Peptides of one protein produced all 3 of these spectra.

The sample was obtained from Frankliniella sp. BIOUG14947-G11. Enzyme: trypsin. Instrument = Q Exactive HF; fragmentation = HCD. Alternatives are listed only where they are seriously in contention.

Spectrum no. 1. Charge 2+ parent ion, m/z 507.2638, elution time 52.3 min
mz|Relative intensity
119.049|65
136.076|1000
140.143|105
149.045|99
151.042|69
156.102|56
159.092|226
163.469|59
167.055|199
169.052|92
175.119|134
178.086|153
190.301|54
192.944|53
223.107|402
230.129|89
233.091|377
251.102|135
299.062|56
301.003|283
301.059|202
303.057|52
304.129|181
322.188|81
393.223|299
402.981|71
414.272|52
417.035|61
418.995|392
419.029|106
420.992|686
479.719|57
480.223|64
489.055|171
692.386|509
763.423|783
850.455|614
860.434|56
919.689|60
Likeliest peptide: YSAWIAFR (prob. 99%)
Annotated peaks:
  136.076 Imm-Y
  159.092 Imm-W
  175.119 y1
  223.107 a2
  233.091 b2-H2O
  251.102 b2
  304.129 b3-H2O
  322.188 y2
  393.223 y3
  692.386 y5
  763.423 y6
  850.455 y7

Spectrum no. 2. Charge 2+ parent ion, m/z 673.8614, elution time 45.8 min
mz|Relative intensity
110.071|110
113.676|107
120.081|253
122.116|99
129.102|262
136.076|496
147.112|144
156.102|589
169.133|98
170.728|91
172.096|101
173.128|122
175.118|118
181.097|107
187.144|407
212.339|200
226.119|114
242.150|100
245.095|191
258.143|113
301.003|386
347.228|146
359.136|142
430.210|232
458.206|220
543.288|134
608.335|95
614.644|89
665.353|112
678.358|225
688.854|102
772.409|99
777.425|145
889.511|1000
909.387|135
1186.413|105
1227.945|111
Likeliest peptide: M(+15.99)PNVPALNFK(+72.02)K (prob. 90%)
Annotated peaks:
  120.081 Imm-F
  129.102 y1-H2O
  147.112 y1
  181.097 b2-CH4SO
  245.095 b2
  347.228 y2
  359.136 b3
  430.210 a4
  458.206 b4
  543.288 int. PALNF
  608.335 y4
  665.353 p-NH3^2+
  889.511 y7

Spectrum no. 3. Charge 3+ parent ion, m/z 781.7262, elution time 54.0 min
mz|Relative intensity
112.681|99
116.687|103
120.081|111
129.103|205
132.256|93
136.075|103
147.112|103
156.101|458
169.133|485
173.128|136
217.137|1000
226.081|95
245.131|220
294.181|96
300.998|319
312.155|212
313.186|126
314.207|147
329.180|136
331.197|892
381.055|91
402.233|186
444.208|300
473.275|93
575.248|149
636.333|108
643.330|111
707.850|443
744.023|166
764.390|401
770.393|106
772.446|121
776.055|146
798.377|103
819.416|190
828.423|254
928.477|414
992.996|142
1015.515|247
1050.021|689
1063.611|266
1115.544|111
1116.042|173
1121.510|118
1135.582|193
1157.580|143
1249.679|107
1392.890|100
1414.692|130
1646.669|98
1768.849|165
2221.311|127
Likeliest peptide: IMNEK(+72.02)QIEQAAHELYAAPSK (prob. 90%)
Annotated peaks:
  129.103 y1-H2O
  136.075 Imm-Y
  147.112 y1
  217.137 a2
  245.131 b2
  313.186 y3-H2O
  329.180 int. K(+72.02)Q
  331.197 y3
  402.233 y4
  444.208 int. NEK(+72.02)
  473.275 y5
  575.248 int. MNEK(+72.02)
  636.333 y6
  643.330 y12^2+
  707.850 y13^2+
  764.390 y14^2+
  776.055 p-NH3^3+
  798.377 b6-H2O
  819.416 y15-H2O^2+
  828.423 y15^2+
  928.477 y16^2+
  992.996 y17^2+
  1015.515 y9
  1050.021 y18^2+
  1115.544 y19^2+
  1116.042 y19^2+ iso1
  1157.580 y11
  1414.692 y13

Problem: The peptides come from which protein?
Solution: Vitellogenin-1 (LOC113202497, A0A6J1RUH2, Frankliniella occidentalis).